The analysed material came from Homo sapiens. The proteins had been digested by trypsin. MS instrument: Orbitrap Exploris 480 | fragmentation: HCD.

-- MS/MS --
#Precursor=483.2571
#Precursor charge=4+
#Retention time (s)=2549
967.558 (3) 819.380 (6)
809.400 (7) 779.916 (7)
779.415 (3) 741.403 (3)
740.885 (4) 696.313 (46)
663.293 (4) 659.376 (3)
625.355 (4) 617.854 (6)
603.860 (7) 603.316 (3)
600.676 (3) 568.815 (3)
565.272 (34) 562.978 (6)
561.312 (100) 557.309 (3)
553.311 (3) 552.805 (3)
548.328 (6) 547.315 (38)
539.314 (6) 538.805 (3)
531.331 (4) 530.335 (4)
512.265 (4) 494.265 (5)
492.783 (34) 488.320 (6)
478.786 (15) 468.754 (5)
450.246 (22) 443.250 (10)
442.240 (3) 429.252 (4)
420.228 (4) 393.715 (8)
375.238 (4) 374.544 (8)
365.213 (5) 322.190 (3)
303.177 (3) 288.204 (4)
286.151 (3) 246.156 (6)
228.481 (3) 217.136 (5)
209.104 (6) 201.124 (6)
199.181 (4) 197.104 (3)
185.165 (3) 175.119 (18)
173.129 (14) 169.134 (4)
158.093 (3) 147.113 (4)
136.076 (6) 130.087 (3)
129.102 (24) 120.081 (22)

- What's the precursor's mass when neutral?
  Neutral mass: 1928.999 Da; formula: (m/z − 1.00728) × 4.

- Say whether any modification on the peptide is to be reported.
  No, nothing to report.

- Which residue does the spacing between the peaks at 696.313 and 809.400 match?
  The gap is 113.087, which matches leucine or isoleucine (L/I), residue mass 113.084.

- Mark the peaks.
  {"y1 +R": 175.12, "y2 +Q": 303.18, "y3 +F": 450.25, "y4 +D": 565.27, "y5 +M": 696.31, "y6 +I": 809.40, "b4": 442.24, "b7^2+ +TSR": 393.72, "b8^2+ +V": 443.25, "b9^2+ +V": 492.78, "b10^2+ +H": 561.31, "b10^3+": 374.54, "b11^2+ +I": 617.85, "b13^2+ +MD": 740.89, "b13^3+": 494.27, "y1-NH3": 158.09, "y2-NH3": 286.15, "b2-NH3": 197.10, "imm(F)": 120.08}

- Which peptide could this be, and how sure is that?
  GRVETSRVVHIMDFQR, near certain, 99%

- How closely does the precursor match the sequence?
  Error -0.5 ppm vs. calculated m/z 483.2574.

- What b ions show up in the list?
  b4, b7, b8, b9, b10, b11 and b13.